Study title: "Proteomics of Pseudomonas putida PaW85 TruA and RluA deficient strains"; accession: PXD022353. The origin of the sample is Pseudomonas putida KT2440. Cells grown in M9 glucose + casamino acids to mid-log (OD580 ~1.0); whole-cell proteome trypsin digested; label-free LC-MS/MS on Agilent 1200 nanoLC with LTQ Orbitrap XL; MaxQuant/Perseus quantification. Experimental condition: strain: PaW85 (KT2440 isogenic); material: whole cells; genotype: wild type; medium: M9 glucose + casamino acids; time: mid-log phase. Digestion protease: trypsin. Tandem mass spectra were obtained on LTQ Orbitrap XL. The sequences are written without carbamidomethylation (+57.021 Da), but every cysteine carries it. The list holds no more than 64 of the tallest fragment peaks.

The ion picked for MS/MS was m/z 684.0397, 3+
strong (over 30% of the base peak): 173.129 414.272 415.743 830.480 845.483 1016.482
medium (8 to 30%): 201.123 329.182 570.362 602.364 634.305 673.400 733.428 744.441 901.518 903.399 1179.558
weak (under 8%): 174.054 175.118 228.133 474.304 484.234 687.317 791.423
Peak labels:
| m/z | ion |
|---|---|
| 414.272 | y4 |
| 570.362 | y6 |
| 733.428 | y7 |
| 830.480 | y8 |
| 415.743 | y8++ |
| 901.518 | y9 |
| 201.123 | b2 |
| 329.182 | b3 |
| 791.423 | b7 |
| 173.129 | a2 |
| 228.133 | internal-LN |
Peptide call: SLQLSYVLNMAPYGVPGLK
Est. probability: 0.45
Alternatives: SLQISYVLNMAPYGVPGLK [0.45]
The sequence fits with Ile and with Leu.
Measured neutral mass: 2049.097 Da